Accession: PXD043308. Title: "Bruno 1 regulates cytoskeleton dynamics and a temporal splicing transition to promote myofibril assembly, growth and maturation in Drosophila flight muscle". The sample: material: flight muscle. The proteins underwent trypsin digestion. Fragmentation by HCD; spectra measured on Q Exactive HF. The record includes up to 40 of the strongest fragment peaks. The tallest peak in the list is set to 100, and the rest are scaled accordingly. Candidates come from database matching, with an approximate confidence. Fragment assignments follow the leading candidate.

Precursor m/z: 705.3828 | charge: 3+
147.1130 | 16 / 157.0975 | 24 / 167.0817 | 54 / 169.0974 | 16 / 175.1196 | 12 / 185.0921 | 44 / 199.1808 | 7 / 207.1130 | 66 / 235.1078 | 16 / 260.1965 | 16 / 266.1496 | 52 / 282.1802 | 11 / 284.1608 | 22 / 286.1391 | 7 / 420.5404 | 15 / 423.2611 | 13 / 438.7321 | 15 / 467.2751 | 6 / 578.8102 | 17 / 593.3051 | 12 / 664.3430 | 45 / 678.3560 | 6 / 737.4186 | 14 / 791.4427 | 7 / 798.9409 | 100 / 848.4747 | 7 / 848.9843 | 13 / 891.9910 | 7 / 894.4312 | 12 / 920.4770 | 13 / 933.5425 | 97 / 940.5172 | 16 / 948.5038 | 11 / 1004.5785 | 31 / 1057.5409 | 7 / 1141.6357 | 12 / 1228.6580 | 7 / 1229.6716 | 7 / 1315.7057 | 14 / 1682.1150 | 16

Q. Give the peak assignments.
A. y1 at 147.11, internal PS-CO at 157.10, internal PS-H2O at 167.08, internal AP at 169.10, internal PS at 185.09, a2 at 207.11, b2 at 235.11, y2 at 260.20, internal PSV-H2O at 266.15, internal PAL at 282.18, internal PSV at 284.16, y3 at 423.26, y9++ at 467.28, internal PALSSH at 593.31, y7 at 737.42, y16++ at 798.94, y17++ at 848.47, y18++ at 891.99, y9 at 933.54, y19++ at 940.52, y10 at 1004.58, y11 at 1141.64, y12 at 1228.66, y12 iso1 at 1229.67, y13 at 1315.71

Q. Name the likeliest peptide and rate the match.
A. YAPSVPALSSHAPVAATAYLK
Confidence in the match: 99%
Other possibilities: nothing close

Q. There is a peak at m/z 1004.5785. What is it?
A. The ion at m/z 1004.5785 is y10, corresponding to the last 10 residues (APVAATAYLK), charge 1+.

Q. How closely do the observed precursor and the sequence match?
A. Error in ppm: +2.7 (calculated m/z 705.3809).

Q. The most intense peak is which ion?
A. Assignment for m/z 798.9409: y16++, i.e. the last 16 residues (PALSSHAPVAATAYLK), charge 2+.